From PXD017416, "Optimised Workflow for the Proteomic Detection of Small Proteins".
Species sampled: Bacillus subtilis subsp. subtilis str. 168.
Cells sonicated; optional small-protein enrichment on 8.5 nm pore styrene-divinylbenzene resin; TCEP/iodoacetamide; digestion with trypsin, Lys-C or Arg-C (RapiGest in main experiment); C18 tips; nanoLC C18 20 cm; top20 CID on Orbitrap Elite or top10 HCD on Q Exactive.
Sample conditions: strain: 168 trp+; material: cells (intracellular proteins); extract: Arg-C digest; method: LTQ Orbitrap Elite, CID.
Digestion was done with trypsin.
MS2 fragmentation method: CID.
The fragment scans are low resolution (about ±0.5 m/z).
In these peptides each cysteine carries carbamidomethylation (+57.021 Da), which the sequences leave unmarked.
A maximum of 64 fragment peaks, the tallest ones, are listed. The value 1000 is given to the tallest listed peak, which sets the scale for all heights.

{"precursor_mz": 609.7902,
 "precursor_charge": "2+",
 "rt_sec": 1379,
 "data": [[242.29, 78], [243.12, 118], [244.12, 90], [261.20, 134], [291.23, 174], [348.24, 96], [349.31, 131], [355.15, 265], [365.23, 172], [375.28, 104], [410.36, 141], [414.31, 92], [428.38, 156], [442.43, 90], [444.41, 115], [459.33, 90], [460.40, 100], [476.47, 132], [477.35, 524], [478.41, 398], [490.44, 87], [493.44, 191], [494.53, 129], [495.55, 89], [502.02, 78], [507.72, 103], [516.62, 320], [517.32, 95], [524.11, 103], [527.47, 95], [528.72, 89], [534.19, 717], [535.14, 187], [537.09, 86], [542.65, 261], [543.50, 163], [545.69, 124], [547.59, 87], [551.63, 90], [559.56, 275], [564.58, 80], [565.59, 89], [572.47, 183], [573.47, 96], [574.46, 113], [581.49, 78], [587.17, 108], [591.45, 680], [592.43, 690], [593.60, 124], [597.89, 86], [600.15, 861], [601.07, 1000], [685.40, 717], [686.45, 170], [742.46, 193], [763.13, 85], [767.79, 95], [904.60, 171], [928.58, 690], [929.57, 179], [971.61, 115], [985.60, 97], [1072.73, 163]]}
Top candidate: GEQKEIGWGSQ, 99%
PTMs: none | Monoisotopic mass: 1217.5677 Da | Mass error: -1.5 ppm | Matched intensity: 40% | Bonds covered: 8 of 10 | Source protein: Peptide chain release factor 2 (prfB, P28367) | Protein positions: 311-321 | Observed mass: 1217.566 Da | Order taken from the database: E2-Q3, K4-E5
Peak assignments: 291.23 y3, 459.33 y4-H2O, 477.35 y4, 534.19 y5, 535.14 y5 isotope, 572.47 b5, 581.49 y10²⁺, 601.07 prec-H2O²⁺, 685.40 b6, 686.45 b6 isotope, 742.46 b7, 904.60 y8, 928.58 b8, 929.57 b8 isotope, 985.60 b9, 1072.73 b10